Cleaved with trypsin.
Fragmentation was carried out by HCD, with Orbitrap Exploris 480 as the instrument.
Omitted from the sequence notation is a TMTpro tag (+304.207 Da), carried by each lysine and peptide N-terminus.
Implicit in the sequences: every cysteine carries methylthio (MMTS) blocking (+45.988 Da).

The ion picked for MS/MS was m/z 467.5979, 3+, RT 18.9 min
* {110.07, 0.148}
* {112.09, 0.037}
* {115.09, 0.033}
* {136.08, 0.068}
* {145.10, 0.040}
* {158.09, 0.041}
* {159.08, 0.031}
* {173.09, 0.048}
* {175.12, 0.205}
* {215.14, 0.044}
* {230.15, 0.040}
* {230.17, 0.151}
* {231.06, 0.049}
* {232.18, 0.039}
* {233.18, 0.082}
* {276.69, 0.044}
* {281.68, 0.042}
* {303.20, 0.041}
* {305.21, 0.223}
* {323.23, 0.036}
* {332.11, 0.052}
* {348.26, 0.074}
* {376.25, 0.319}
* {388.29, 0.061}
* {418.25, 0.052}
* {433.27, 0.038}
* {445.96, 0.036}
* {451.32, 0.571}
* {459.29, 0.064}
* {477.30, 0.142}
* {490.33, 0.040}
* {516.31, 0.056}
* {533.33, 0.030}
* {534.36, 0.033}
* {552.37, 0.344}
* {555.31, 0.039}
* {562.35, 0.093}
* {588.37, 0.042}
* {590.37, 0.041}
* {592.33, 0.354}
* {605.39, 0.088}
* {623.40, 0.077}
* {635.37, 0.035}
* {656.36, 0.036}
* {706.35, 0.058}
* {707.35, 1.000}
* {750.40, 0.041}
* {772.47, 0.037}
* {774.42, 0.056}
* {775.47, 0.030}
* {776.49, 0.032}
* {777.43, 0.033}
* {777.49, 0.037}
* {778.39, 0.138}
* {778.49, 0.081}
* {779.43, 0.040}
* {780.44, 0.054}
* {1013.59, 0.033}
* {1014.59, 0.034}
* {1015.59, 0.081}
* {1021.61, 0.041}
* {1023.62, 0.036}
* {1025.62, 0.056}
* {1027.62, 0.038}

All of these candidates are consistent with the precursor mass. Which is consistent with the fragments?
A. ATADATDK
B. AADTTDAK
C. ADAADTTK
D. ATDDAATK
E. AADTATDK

D, sequence ATDDAATK.

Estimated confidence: 0.99
Fragment matches:
int. AT-CO: 145.10
int. AT: 173.09
int. DD: 231.06
y2++: 276.69
y3-H2O++: 303.20
intact tag: 305.21
int. TDD: 332.11
a1: 348.26
b1: 376.25
y1: 451.32
b2-H2O: 459.29
b2: 477.30
y2-H2O: 534.36
y2: 552.37
b3: 592.33
y3-H2O: 605.39
y3: 623.40
b4: 707.35
a5: 750.40
b5: 778.39